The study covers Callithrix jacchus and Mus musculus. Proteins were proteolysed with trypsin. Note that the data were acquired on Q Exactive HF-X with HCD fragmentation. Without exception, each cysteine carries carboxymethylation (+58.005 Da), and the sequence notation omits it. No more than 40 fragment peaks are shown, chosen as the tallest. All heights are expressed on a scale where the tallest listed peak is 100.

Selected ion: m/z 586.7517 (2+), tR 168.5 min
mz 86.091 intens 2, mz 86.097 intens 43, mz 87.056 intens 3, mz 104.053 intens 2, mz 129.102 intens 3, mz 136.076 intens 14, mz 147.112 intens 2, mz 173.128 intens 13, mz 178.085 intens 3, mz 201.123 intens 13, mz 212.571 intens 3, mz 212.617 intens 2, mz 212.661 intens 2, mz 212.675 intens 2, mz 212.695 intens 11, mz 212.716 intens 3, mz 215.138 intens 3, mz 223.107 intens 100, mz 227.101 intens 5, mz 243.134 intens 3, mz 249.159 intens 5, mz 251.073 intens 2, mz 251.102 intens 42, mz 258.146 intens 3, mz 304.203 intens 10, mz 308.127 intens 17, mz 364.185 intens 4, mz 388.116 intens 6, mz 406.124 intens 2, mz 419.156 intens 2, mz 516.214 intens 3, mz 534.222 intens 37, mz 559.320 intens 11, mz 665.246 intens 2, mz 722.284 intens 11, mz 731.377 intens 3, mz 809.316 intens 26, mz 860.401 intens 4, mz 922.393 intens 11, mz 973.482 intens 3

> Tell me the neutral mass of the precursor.
Neutral mass: 1171.489 Da; formula: (m/z − 1.00728) × 2.

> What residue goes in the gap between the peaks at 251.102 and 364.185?
Difference 113.083, in line with leucine or isoleucine (L/I) (residue mass 113.084).

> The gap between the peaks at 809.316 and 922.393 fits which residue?
A residue mass of 113.084, that of leucine or isoleucine (L/I), matches the observed gap of 113.077.

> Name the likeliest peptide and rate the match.
SYLSGMPECK - 0.99

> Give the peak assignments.
- 223.107: a2
- 86.097: Imm-L/I
- 251.102: b2
- 534.222: y4
- 809.316: y7
- 308.127: y2
- 136.076: Imm-Y
- 173.128: LS-CO internal
- 201.123: LS internal
- 922.393: y8
- 722.284: y6
- 388.116: PEC internal
- 227.101: PE internal
- 364.185: b3
- 129.102: y1-H2O
- 258.146: LSG internal
- 516.214: y4-H2O
- 147.112: y1
- 419.156: y3-H2O
- 104.053: Imm-M

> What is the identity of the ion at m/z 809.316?
The peak at m/z 809.316 is y7: the last 7 residues (SGMPECK), charge 1+.

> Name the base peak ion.
m/z 223.107 is labelled a2, which refers to the first 2 residues (SY), charge 1+, minus CO.

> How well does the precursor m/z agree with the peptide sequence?
The expected m/z is 586.7517, making the error -0.1 ppm.

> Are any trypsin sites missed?
None present.